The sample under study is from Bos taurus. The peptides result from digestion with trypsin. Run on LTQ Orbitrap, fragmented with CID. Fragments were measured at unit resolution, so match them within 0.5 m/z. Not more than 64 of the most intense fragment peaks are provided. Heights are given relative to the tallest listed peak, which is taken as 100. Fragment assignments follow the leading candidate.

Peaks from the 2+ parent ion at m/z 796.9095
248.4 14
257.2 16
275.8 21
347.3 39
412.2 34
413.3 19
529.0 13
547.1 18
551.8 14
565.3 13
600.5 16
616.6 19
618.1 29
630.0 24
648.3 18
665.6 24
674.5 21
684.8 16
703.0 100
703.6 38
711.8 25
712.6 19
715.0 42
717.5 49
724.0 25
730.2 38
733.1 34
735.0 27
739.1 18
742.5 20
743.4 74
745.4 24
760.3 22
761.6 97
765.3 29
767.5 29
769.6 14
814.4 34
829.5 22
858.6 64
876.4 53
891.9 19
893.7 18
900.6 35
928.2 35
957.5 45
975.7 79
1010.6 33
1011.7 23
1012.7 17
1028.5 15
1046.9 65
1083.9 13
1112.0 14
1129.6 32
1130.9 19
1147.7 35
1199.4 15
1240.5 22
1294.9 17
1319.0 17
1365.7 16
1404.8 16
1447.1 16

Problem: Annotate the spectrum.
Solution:
y2-H2O 257.2
y3 412.2
b7-H2O 600.5
y11 2+ 648.3
y5 674.5
b8 717.5
y6 761.6
y7 876.4
y8 975.7
y9 1046.9
y10 1147.7
y11 1294.9
b13 1319.0
y12 1365.7
y13-H2O 1404.8

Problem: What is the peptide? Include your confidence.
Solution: AVGAFTAVDSFDHKK (confidence 99%)

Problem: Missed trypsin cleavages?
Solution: 1 (after K14).

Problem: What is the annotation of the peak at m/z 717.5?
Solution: The peak at m/z 717.5 belongs to b8, i.e. the first 8 residues (AVGAFTAV), charge 1+.

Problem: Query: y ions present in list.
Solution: y3, y5, y6, y7, y8, y9, y10, y11 and y12.

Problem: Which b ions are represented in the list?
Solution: b8 and b13.